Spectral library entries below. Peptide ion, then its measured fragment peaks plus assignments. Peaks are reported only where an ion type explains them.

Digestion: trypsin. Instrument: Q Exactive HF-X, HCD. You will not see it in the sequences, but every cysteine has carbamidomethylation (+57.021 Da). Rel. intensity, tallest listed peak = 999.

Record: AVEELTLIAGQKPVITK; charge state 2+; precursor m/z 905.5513
101.073 73 immonium Q
129.104 148 y(1)-18
143.120 154 a(2)
147.115 193 y(1)
171.115 231 b(2)
199.184 131 int LI-28
215.142 85 int LT
227.179 139 int LI
248.164 365 y(2)
259.096 148 int EE
300.160 162 b(3)
361.250 135 y(3)
372.182 116 int EEL
429.204 389 b(4)
514.294 119 a(5)
542.290 205 b(5)
557.375 540 y(5)
625.328 371 b(6)-18
634.909 91 y(12)^2
643.337 233 b(6)
685.476 152 y(6)
738.414 445 b(7)-18
755.976 86 y(14)^2
756.423 204 b(7)
820.497 130 y(15)^2
869.507 137 b(8)
870.554 682 y(8)
940.553 71 b(9)
941.590 999 y(9)
1054.677 695 y(10)
1167.763 313 y(11)
1268.817 424 y(12)
1381.893 103 y(13)
Posterior probability: 0.99

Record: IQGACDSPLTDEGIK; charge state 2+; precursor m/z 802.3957
101.073 45 immonium Q
129.104 123 y(1)-18
130.088 50 y(1)-17
133.045 59 immonium C(cam)
147.115 190 y(1)
186.090 75 int QG
187.147 70 int LT-28
214.158 67 a(2)
215.142 61 int LT
217.085 53 int TD
225.127 289 b(2)-17
242.154 744 b(2)
245.079 49 int DE
257.128 113 int QGA
276.068 51 int CD
289.100 59 int GAC
299.176 366 b(3)
317.224 110 y(3)
330.172 52 int LTD
342.219 92 a(4)
346.128 49 int TDE
370.214 153 b(4)
446.268 165 y(4)
459.215 48 int LTDE
561.294 124 y(5)
617.798 47 y(11)^2
662.346 172 y(6)
736.849 225 y(14)-18^2
745.852 139 y(14)^2
872.486 511 y(8)
959.519 318 y(9)
1074.547 257 y(10)
1234.580 389 y(11)
1305.621 98 y(12)
1344.627 56 y(13)-18
1362.641 999 y(13)
Posterior probability: 0.99